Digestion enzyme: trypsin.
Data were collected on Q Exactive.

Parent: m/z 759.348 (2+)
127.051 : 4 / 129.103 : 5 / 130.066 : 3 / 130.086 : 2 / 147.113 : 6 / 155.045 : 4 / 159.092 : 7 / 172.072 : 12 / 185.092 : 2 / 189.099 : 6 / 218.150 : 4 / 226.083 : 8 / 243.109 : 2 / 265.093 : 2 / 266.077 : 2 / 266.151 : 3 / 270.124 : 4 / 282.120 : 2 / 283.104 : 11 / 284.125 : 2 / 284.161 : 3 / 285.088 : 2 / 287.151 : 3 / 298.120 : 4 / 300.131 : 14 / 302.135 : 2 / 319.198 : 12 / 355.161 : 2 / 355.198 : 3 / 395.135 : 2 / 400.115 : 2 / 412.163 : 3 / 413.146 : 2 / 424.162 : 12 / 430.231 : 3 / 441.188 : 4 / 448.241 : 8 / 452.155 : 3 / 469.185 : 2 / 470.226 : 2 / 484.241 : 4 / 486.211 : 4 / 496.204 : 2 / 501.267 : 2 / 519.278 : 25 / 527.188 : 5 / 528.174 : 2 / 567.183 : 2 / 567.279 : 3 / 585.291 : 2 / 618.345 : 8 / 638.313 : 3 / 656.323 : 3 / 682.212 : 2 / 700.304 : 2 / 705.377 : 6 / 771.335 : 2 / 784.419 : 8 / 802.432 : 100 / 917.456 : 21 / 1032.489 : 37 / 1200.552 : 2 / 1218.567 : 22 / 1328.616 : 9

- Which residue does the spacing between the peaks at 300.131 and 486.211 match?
  The residue mass of tryptophan (W) is 186.079, which matches the gap of 186.080.

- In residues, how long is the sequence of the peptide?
  Number of residues: 14.

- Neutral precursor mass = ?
  Applying (m/z − 1.00728) × 2 yields 1516.681 Da.

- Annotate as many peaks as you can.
  147.113: y(1)+ +K
218.150: y(2)+ +A
319.198: y(3)+ +T
448.241: y(4)+ +E
519.278: y(5)+ +A
618.345: y(6)+ +V
705.377: y(7)+ +S
802.432: y(8)+ +P
917.456: y(9)+ +D
1032.489: y(10)+ +D
1218.567: y(11)+ +W
172.072: b(2)+ +GN
300.131: b(3)+ +Q
486.211: b(4)+ +W
129.103: y(1)-H2O+
130.086: y(1)-NH3+
430.231: y(4)-H2O+
501.267: y(5)-H2O+
784.419: y(8)-H2O+
1200.552: y(11)-H2O+
1328.616: y(12)-H2O+
155.045: b(2)-NH3+
282.120: b(3)-H2O+
283.104: b(3)-NH3+
469.185: b(4)-NH3+
185.092: PS internal
243.109: NQ internal
266.151: PSV-H2O internal
284.125: AET-H2O internal
284.161: PSV internal
302.135: AET internal
355.198: PSVA internal
484.241: PSVAE internal
585.291: PSVAET internal
159.092: Imm-W

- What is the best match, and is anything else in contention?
  GNQWDDPSVAETAK 99%

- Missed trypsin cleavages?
  No missed sites.

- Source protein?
  ABC transporter, solute-binding protein (FUT82_03720, A0A0B7H298, Treponema phagedenis), residues 220 to 233.

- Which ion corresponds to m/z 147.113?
  The ion at m/z 147.113 is y(1)+, corresponding to the last residue (K), charge 1+.